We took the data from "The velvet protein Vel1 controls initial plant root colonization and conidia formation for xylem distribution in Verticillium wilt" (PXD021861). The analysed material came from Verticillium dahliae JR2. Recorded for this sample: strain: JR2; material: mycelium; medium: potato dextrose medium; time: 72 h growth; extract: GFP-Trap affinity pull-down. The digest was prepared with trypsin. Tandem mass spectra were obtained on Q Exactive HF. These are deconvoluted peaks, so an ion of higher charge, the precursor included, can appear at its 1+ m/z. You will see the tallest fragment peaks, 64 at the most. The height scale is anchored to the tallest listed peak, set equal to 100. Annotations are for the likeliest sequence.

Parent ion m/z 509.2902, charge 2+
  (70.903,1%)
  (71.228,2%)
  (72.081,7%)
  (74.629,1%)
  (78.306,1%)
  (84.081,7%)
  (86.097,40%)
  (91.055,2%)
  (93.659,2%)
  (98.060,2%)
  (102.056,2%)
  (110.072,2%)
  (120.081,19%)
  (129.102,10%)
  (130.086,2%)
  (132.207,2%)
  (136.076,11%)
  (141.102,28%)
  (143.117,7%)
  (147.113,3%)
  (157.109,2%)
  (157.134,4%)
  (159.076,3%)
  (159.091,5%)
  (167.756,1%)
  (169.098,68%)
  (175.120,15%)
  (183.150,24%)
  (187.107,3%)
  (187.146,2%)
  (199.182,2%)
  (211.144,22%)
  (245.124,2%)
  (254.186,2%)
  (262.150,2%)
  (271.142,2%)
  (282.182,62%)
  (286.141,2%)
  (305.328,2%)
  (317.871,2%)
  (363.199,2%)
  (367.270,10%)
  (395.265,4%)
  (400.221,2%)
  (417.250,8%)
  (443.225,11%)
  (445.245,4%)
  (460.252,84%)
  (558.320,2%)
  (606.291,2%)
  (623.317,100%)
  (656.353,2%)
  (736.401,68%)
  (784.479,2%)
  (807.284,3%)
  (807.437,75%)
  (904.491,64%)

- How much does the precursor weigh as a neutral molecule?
  That works out to 1016.566 Da: (m/z − 1.00728) × 2.

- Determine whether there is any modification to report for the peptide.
  Negative.

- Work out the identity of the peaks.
  86.10 (L/I immonium), 136.08 (Y immonium), 141.10 (internal PA-CO), 157.11 (y_1-H2O), 169.10 (internal PA), 175.12 (y_1), 183.15 (a_2), 211.14 (b_2), 245.12 (y_2-NH3), 254.19 (a_3), 262.15 (y_2), 282.18 (b_3), 286.14 (internal PTS), 363.20 (y_3), 367.27 (a_4), 395.27 (b_4), 443.23 (y_4-NH3), 445.25 (internal PAIY), 460.25 (y_4), 606.29 (y_5-NH3), 623.32 (y_5), 736.40 (y_6), 807.44 (y_7), 904.49 (y_8)

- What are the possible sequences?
  LPAIYPTSR (firm)

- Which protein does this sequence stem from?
  26S proteasome regulatory subunit 4 homolog (BJF96_g9708, A0A2J8E6A7), residues 53 to 61.